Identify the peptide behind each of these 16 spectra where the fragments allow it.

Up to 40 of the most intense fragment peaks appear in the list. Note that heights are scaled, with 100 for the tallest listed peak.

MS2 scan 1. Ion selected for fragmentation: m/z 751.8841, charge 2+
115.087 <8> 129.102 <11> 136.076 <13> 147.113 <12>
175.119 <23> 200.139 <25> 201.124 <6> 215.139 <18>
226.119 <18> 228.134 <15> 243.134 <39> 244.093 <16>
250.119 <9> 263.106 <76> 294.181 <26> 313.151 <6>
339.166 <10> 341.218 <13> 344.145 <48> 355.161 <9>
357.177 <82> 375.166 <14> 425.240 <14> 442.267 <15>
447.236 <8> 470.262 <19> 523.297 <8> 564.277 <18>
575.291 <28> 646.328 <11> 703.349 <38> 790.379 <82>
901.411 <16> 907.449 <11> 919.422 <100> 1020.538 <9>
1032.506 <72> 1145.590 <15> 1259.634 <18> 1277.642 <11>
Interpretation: IENLLESGAGAGSGAR picked at isotope +1
P(correct): 99%
Calculated monoisotopic mass: 1500.7532 Da; Bond coverage: 9 of 15; Protein's organism: Spodoptera frugiperda; Order not shown by the fragments: I1-E2, G10-A15
Marked peaks: [(175.12, "y1"), (200.14, "int. NL-CO"), (215.14, "a2"), (228.13, "int. NL"), (243.13, "b2"), (244.09, "int. EN"), (339.17, "b3-H2O"), (341.22, "int. NLL"), (357.18, "b3"), (442.27, "a4"), (470.26, "b4"), (575.29, "y7"), (646.33, "y8"), (703.35, "y9"), (790.38, "y10"), (901.41, "y11-H2O"), (919.42, "y11"), (1032.51, "y12"), (1145.59, "y13"), (1259.63, "y14")]

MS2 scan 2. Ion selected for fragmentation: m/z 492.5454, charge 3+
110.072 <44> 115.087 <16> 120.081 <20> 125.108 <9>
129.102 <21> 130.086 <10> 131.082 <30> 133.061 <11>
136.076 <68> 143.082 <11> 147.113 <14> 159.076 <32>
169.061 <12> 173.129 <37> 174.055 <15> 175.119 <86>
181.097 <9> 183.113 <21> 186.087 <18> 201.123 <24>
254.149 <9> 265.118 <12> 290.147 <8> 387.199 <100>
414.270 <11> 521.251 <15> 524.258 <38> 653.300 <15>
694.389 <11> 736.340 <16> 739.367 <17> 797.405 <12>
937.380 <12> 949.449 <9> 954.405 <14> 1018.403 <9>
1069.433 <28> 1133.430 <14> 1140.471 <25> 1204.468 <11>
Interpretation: LSAADW(diox)M(ox)EHPDR
P(correct): 90%
Calculated monoisotopic mass: 1474.6147 Da; Bond coverage: 9 of 11; Order not shown by the fragments: L1-S2, W6-M7
Marked peaks: [(110.07, "immonium H"), (115.09, "int. AA-CO"), (131.08, "int. SA-CO"), (143.08, "int. AA"), (159.08, "int. SA"), (173.13, "a2"), (175.12, "y1"), (183.11, "b2-H2O"), (201.12, "b2"), (254.15, "b3-H2O"), (290.15, "y2"), (387.20, "y3"), (524.26, "y4"), (653.30, "y5"), (736.34, "y6-CH4SO"), (954.41, "y7-CH4SO"), (1018.40, "y7"), (1069.43, "y8-CH4SO"), (1133.43, "y8"), (1140.47, "y9-CH4SO"), (1204.47, "y9")]

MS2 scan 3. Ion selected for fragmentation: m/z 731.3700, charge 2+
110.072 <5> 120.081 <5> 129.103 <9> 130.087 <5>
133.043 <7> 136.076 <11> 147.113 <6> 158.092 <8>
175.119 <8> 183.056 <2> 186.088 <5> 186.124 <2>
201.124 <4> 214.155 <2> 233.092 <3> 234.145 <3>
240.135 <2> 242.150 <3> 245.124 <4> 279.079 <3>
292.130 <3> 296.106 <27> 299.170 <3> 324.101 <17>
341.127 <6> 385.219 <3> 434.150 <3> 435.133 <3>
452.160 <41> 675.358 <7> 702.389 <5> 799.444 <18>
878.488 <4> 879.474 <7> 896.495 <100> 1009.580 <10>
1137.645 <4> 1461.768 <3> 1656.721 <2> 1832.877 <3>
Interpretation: C(cam)YQLPPGSAGLAAR picked at isotope +1
P(correct): 90%
Calculated monoisotopic mass: 1459.7242 Da; Bond coverage: 6 of 13; Order not shown by the fragments: C1-Y2, G7-A13
Marked peaks: [(133.04, "a1"), (136.08, "immonium Y"), (158.09, "y1-NH3"), (175.12, "y1"), (214.16, "int. QL-CO"), (242.15, "int. QL"), (292.13, "int. YQ"), (296.11, "a2"), (324.10, "b2"), (434.15, "b3-H2O"), (435.13, "b3-NH3"), (452.16, "b3"), (702.39, "y8"), (799.44, "y9"), (878.49, "y10-H2O"), (879.47, "y10-NH3"), (896.50, "y10"), (1009.58, "y11"), (1137.65, "y12")]

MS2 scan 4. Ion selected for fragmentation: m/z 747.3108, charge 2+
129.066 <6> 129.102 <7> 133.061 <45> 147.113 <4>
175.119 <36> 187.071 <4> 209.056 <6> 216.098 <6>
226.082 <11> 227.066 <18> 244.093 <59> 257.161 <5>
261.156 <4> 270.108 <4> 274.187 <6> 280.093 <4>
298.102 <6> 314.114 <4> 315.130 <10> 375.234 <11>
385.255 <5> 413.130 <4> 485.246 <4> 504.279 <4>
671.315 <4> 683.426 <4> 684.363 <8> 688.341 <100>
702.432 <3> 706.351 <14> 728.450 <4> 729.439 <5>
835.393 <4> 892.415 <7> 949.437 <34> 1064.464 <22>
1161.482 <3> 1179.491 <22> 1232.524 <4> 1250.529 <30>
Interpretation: DQADDGGEW(ox)ETVR
P(correct): 90%
Calculated monoisotopic mass: 1492.6066 Da; Bond coverage: 11 of 12; Order not shown by the fragments: D1-Q2
Marked peaks: [(175.12, "y1"), (187.07, "int. AD"), (216.10, "a2"), (226.08, "b2-H2O"), (227.07, "b2-NH3"), (244.09, "b2"), (257.16, "y2-NH3"), (274.19, "y2"), (298.10, "b3-NH3"), (315.13, "b3"), (375.23, "y3"), (413.13, "b4-NH3"), (504.28, "y4"), (688.34, "y5-H2O"), (706.35, "y5"), (835.39, "y6"), (892.42, "y7"), (949.44, "y8"), (1064.46, "y9"), (1161.48, "y10-H2O"), (1179.49, "y10"), (1232.52, "y11-H2O"), (1250.53, "y11")]

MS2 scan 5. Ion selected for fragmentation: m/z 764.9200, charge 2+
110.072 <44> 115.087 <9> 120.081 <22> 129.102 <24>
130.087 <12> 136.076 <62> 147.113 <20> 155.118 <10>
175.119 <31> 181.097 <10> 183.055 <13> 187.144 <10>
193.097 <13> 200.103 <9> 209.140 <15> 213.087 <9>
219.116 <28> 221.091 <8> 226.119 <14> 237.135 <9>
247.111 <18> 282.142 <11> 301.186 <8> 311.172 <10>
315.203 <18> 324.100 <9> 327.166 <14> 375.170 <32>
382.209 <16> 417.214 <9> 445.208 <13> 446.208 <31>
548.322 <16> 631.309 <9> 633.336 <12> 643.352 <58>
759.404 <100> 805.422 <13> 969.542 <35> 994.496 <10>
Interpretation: M(ox)VQALPLPPSYPAK picked at isotope +1
P(correct): 99%
Calculated monoisotopic mass: 1526.8167 Da; Bond coverage: 7 of 13; Order not shown by the fragments: M1-V2, P6-L7, P8-Y11, P12-A13
Marked peaks: [(129.10, "y1-H2O"), (130.09, "y1-NH3"), (136.08, "immonium Y"), (147.11, "y1"), (200.10, "int. QA"), (219.12, "a2"), (247.11, "b2"), (311.17, "b3-CH4SO"), (315.20, "y3"), (375.17, "b3"), (382.21, "b4-CH4SO"), (445.21, "int. PPSY"), (446.21, "b4"), (759.40, "y7"), (969.54, "y9")]

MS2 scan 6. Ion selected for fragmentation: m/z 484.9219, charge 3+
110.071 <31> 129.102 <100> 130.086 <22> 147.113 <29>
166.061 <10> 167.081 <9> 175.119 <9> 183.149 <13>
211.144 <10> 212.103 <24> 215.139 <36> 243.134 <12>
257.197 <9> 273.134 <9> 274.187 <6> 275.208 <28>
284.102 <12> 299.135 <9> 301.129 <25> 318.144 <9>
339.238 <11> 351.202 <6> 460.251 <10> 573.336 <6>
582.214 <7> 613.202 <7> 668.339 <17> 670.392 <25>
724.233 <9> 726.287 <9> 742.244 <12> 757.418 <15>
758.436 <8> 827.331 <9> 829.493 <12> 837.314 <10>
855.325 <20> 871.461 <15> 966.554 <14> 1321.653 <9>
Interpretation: LEEDHAC(cam)IPIKK
P(correct): 99%
Calculated monoisotopic mass: 1451.7443 Da; Bond coverage: 6 of 11; Order not shown by the fragments: L1-E2, E3-D4, A6-C7, I8-I10
Marked peaks: [(110.07, "immonium H"), (129.10, "y1-H2O"), (130.09, "y1-NH3"), (147.11, "y1"), (215.14, "a2"), (243.13, "b2"), (257.20, "y2-H2O"), (275.21, "y2"), (339.24, "int. PIK"), (827.33, "a7"), (829.49, "y7"), (837.31, "b7-H2O"), (855.33, "b7"), (966.55, "y8"), (1321.65, "y11-H2O")]

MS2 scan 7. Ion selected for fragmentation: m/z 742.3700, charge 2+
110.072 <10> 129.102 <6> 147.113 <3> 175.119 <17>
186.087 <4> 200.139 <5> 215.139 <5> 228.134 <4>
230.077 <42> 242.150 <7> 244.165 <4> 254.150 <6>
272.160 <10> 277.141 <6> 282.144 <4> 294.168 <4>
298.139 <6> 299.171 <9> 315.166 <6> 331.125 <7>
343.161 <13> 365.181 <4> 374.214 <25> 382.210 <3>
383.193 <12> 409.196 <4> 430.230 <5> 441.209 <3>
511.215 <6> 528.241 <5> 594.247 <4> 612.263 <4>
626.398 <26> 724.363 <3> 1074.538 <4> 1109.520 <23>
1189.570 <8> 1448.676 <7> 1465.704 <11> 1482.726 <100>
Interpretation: HRDLEETIDAQR picked at isotope +1
P(correct): 85%
Calculated monoisotopic mass: 1481.7223 Da; Bond coverage: 5 of 11; Order not shown by the fragments: H1-R2, L4-T7, I8-D9, A10-Q11
Marked peaks: [(110.07, "immonium H"), (175.12, "y1"), (277.14, "b2-NH3"), (294.17, "b2"), (374.21, "y3"), (409.20, "b3"), (441.21, "b7^2"), (1074.54, "y9"), (1109.52, "b9"), (1189.57, "y10"), (1482.73, "precursor")]

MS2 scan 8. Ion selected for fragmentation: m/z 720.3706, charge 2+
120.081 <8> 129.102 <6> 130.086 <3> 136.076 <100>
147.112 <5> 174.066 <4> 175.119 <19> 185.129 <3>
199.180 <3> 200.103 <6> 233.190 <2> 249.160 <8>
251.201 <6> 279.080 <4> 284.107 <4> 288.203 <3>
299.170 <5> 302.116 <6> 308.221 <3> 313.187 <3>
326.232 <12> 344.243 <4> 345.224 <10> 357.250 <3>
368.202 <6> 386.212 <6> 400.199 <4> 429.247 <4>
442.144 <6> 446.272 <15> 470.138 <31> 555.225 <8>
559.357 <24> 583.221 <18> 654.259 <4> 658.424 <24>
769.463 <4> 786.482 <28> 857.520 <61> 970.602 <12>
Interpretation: C(pyrocam)YYIAQVLTGLR
P(correct): 70%
Marked peaks: [(136.08, "immonium Y"), (175.12, "y1"), (185.13, "int. IA"), (200.10, "int. AQ"), (279.08, "a2"), (288.20, "y2"), (299.17, "int. AQV"), (313.19, "int. IAQ"), (345.22, "y3"), (429.25, "y4-NH3"), (442.14, "a3"), (446.27, "y4"), (470.14, "b3"), (555.23, "a4"), (559.36, "y5"), (583.22, "b4"), (654.26, "b5"), (658.42, "y6"), (769.46, "y7-NH3"), (786.48, "y7"), (857.52, "y8"), (970.60, "y9")]

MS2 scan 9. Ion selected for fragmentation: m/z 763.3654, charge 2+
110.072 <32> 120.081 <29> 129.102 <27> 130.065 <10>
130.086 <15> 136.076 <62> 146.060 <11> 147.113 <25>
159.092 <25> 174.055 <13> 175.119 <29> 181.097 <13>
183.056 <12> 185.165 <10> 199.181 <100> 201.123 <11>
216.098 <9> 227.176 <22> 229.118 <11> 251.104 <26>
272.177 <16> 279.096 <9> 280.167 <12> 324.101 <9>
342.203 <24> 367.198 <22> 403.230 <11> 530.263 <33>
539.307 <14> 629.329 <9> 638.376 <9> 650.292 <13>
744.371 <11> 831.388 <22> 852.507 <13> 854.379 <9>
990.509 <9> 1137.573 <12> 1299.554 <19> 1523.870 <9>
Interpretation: LIDYW(kyn)SDVYGYK
P(correct): 90%
Calculated monoisotopic mass: 1524.7137 Da; Bond coverage: 7 of 11; Order not shown by the fragments: Y4-W5, S6-D7, G10-Y11
Marked peaks: [(129.10, "y1-H2O"), (130.09, "y1-NH3"), (136.08, "immonium Y"), (147.11, "y1"), (159.09, "immonium W"), (199.18, "a2"), (201.12, "int. ID-CO"), (227.18, "b2"), (229.12, "int. ID"), (251.10, "int. DY-CO"), (279.10, "int. DY"), (342.20, "b3"), (367.20, "y3"), (530.26, "y4"), (629.33, "y5"), (831.39, "y7"), (1299.55, "y10")]

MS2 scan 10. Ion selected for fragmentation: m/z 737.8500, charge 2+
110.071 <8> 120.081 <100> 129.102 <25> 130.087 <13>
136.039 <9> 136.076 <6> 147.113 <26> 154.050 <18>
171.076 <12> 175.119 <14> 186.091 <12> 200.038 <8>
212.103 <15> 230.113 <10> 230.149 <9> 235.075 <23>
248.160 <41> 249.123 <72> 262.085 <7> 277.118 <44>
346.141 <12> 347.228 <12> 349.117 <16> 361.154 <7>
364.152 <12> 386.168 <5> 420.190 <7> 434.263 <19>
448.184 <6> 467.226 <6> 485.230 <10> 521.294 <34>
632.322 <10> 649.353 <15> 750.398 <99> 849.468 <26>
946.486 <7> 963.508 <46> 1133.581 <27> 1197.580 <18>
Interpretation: FESM(ox)NVTQSSVTK picked at isotope +1
P(correct): 99%
Calculated monoisotopic mass: 1472.6817 Da; Bond coverage: 11 of 12; Order not shown by the fragments: F1-E2
Marked peaks: [(120.08, "immonium F"), (129.10, "y1-H2O"), (130.09, "y1-NH3"), (147.11, "y1"), (212.10, "int. TQ-H2O"), (230.11, "int. TQ"), (230.15, "y2-H2O"), (235.08, "int. SM(ox)"), (248.16, "y2"), (249.12, "a2"), (262.09, "int. M(ox)N"), (277.12, "b2"), (346.14, "b3-H2O"), (347.23, "y3"), (349.12, "int. SM(ox)N"), (361.15, "int. M(ox)NV"), (364.15, "b3"), (434.26, "y4"), (448.18, "int. SM(ox)NV"), (521.29, "y5"), (632.32, "y6-NH3"), (649.35, "y6"), (750.40, "y7"), (849.47, "y8"), (946.49, "y9-NH3"), (963.51, "y9"), (1133.58, "y11-CH4SO"), (1197.58, "y11")]

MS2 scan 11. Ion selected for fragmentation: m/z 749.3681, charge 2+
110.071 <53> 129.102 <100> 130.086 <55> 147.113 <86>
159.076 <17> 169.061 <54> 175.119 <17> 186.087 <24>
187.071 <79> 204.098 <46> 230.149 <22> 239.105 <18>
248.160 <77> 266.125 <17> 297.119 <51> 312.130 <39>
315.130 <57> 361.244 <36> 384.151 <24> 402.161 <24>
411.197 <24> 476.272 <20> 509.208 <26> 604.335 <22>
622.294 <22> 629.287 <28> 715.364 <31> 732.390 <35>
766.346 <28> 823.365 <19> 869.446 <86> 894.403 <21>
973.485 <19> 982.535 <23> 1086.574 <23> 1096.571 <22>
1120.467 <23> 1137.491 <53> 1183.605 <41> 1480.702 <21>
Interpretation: (fo)-SAQSNLHQQDLTK
P(correct): 80%
Next best: S(fo)AQSNLHQQDLTK (confidence 10%)
Too few site-determining ions to place the modification firmly.
Marked peaks (best match): [(110.07, "immonium H"), (129.10, "y1-H2O"), (130.09, "y1-NH3"), (147.11, "y1"), (159.08, "a2"), (169.06, "b2-H2O"), (187.07, "b2"), (230.15, "y2-H2O"), (248.16, "y2"), (266.13, "int. HQ"), (297.12, "b3-H2O"), (315.13, "b3"), (361.24, "y3"), (384.15, "b4-H2O"), (402.16, "b4"), (476.27, "y4"), (509.21, "int. HQQD"), (604.34, "y5"), (629.29, "b6"), (715.36, "y6-NH3"), (732.39, "y6"), (766.35, "b7"), (869.45, "y7"), (894.40, "b8"), (982.54, "y8"), (1096.57, "y9"), (1120.47, "b10-NH3"), (1137.49, "b10"), (1183.61, "y10")]

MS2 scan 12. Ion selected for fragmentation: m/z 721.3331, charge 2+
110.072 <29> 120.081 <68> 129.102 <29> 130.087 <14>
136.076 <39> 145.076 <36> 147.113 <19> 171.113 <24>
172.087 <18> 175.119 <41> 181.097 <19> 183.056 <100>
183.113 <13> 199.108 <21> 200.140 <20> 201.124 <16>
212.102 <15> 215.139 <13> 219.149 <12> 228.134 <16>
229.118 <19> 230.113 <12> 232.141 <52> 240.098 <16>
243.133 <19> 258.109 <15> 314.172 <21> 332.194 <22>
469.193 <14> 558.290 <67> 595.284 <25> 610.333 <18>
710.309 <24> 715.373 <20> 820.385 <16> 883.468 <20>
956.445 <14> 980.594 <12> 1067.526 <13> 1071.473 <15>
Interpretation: QELDFVDFTN(deam)GR
P(correct): 98%
Calculated monoisotopic mass: 1440.6521 Da; Bond coverage: 7 of 11; Order not shown by the fragments: Q1-E2, F5-V6, F8-N10
Marked peaks: [(120.08, "immonium F"), (175.12, "y1"), (230.11, "a2"), (232.14, "y2"), (240.10, "b2-H2O"), (258.11, "b2"), (469.19, "b4-NH3"), (595.28, "y5"), (710.31, "y6"), (956.45, "y8"), (1071.47, "y9")]

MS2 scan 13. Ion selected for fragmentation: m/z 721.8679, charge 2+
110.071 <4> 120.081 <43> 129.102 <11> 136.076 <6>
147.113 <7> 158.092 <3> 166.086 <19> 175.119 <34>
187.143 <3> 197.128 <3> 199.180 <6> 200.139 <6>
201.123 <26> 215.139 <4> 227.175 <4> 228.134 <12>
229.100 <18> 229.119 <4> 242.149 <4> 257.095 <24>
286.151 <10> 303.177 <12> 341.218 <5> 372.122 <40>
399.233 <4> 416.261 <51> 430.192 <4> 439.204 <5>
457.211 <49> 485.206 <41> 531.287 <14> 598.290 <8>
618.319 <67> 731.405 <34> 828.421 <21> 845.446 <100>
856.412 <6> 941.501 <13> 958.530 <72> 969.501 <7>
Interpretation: C(pyrocam)LDILNISDIQR
P(correct): 75%
Marked peaks: [(158.09, "y1-NH3"), (175.12, "y1"), (199.18, "int. IL-CO"), (200.14, "int. LN-CO"), (201.12, "int. IS"), (227.18, "int. IL"), (228.13, "int. LN"), (229.10, "a2"), (229.12, "int. LD"), (242.15, "int. IQ"), (257.10, "b2"), (286.15, "y2-NH3"), (303.18, "y2"), (341.22, "int. ILN"), (372.12, "b3"), (399.23, "y3-NH3"), (416.26, "y3"), (430.19, "int. NISD"), (457.21, "a4"), (485.21, "b4"), (531.29, "y4"), (598.29, "b5"), (618.32, "y5"), (731.41, "y6"), (828.42, "y7-NH3"), (845.45, "y7"), (941.50, "y8-NH3"), (958.53, "y8")]

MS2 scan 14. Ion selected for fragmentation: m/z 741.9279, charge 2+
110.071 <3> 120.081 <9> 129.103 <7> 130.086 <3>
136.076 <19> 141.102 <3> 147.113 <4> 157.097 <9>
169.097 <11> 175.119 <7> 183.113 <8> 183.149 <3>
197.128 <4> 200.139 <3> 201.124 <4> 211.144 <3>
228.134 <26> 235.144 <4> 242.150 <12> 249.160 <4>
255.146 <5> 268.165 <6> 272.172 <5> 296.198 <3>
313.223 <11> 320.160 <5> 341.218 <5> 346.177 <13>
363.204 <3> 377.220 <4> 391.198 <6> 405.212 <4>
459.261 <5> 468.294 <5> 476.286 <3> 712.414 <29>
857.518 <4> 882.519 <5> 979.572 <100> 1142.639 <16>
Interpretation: VGALYPAVPFPVPR
P(correct): 99%
Calculated monoisotopic mass: 1481.8395 Da; Bond coverage: 9 of 13; Order not shown by the fragments: V1-G2, A7-V8, P9-F10, P11-V12
Marked peaks: [(120.08, "immonium F"), (129.10, "a2"), (136.08, "immonium Y"), (141.10, "int. PA-CO"), (157.10, "b2"), (169.10, "int. PA"), (175.12, "y1"), (197.13, "int. VP"), (200.14, "a3"), (228.13, "b3"), (242.15, "int. GAL"), (255.15, "y2-NH3"), (268.17, "int. PAV"), (272.17, "y2"), (313.22, "a4"), (341.22, "b4"), (405.21, "int. GALY"), (468.29, "y4"), (712.41, "y6"), (882.52, "y8"), (979.57, "y9"), (1142.64, "y10")]

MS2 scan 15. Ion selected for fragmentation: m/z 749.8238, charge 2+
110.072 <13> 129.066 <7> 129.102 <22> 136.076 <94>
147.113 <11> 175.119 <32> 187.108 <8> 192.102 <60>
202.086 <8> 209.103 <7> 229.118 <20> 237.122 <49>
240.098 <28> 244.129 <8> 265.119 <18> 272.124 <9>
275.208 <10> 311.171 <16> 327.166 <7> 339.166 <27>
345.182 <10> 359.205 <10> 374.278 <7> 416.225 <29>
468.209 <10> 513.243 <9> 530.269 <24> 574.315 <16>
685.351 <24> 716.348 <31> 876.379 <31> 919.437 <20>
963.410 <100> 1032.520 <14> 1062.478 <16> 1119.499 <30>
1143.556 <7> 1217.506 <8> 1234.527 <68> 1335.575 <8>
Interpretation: YTN(deam)GVSC(cam)WNGPSR
P(correct): 90%
Calculated monoisotopic mass: 1497.6307 Da; Bond coverage: 11 of 12; Protein's organism: Spodoptera frugiperda; Order not shown by the fragments: P11-S12
Marked peaks: [(136.08, "immonium Y"), (175.12, "y1"), (187.11, "int. VS"), (237.12, "a2"), (244.13, "int. GVS"), (265.12, "b2"), (272.12, "int. N(deam)GV"), (359.21, "y3"), (416.23, "y4"), (513.24, "y5-NH3"), (530.27, "y5"), (716.35, "y6"), (876.38, "y7"), (963.41, "y8"), (1062.48, "y9"), (1119.50, "y10"), (1217.51, "y11-NH3"), (1234.53, "y11"), (1335.58, "y12")]

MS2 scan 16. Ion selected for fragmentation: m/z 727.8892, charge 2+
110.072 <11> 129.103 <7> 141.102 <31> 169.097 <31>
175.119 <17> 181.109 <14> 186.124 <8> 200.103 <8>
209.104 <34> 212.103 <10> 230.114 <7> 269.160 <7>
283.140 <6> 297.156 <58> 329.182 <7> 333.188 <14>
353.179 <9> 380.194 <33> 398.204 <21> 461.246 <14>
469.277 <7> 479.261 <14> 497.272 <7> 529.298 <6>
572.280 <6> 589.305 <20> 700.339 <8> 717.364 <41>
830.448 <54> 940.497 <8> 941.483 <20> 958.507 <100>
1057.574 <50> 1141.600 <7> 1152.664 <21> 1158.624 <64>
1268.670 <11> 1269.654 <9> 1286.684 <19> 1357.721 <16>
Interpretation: PAQTVQLQQQSAR
P(correct): 99%
Calculated monoisotopic mass: 1453.7637 Da; Bond coverage: 11 of 12; Order not shown by the fragments: S11-A12
Marked peaks: [(141.10, "a2"), (169.10, "b2"), (175.12, "y1"), (200.10, "int. AQ"), (212.10, "int. QT-H2O"), (230.11, "int. QT"), (269.16, "a3"), (297.16, "b3"), (329.18, "int. QTV"), (333.19, "y3"), (380.19, "b4-H2O"), (398.20, "b4"), (461.25, "y4"), (469.28, "a5"), (479.26, "b5-H2O"), (497.27, "b5"), (572.28, "y5-NH3"), (589.31, "y5"), (700.34, "y6-NH3"), (717.36, "y6"), (830.45, "y7"), (940.50, "y8-H2O"), (941.48, "y8-NH3"), (958.51, "y8"), (1057.57, "y9"), (1141.60, "y10-NH3"), (1158.62, "y10"), (1268.67, "y11-H2O"), (1269.65, "y11-NH3"), (1286.68, "y11"), (1357.72, "y12")]

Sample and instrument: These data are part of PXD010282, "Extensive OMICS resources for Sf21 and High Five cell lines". Species in the dataset: Spodoptera frugiperda and Trichoplusia ni. Digestion protease: trypsin. Multiply charged fragments may be listed at their singly charged m/z, since the data were charge-deconvoluted.